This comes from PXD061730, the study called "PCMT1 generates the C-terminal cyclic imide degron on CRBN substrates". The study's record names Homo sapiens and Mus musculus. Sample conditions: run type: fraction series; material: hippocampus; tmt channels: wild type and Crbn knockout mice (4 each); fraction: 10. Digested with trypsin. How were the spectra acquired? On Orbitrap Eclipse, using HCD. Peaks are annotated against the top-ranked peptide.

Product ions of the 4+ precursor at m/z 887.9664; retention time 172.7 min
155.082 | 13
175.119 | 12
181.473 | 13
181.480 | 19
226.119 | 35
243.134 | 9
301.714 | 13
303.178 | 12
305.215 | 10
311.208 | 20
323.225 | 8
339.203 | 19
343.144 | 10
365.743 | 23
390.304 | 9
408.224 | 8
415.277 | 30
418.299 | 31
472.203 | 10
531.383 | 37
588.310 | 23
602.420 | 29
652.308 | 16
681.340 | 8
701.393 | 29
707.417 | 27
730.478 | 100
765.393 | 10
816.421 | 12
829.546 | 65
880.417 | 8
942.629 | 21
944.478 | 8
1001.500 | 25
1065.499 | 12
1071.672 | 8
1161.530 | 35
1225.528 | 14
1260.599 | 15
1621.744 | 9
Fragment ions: 175.12 (y1), 652.31 (y6), 765.39 (y7), 880.42 (y8), 1065.50 (y11), 1225.53 (y12), 418.30 (b1), 531.38 (b2), 602.42 (b3), 730.48 (b4), 829.55 (b5), 942.63 (b6), 1071.67 (b7), 588.31 (y6-CH4SO), 701.39 (y7-CH4SO), 816.42 (y8-CH4SO), 944.48 (y10-CH4SO), 1001.50 (y11-CH4SO), 1161.53 (y12-CH4SO), 1260.60 (y13-CH4SO), 390.30 (a1), 155.08 (int PG), 226.12 (int PGA), 243.13 (int LE), 339.20 (int LPGA), 472.20 (int LEDN), 305.22 (whole tag)
Sequence: (tmtpro)-IIAQVLEDNLLPGAIC(cam)SLVC(cam)GGADIGTTM(ox)AR
Confidence: 90%
Mods: a TMTpro tag on the N-terminus, carbamidomethylation on C16, carbamidomethylation on C20 and oxidation on M29; Calculated monoisotopic mass: 3547.8373 Da; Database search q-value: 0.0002; From protein: Alpha-aminoadipic semialdehyde dehydrogenase (Aldh7a1, Q9DBF1); Location: 233-263; Species: Mus musculus; Residues the ladder does not order: D8-V19, G21-A23, G26-A30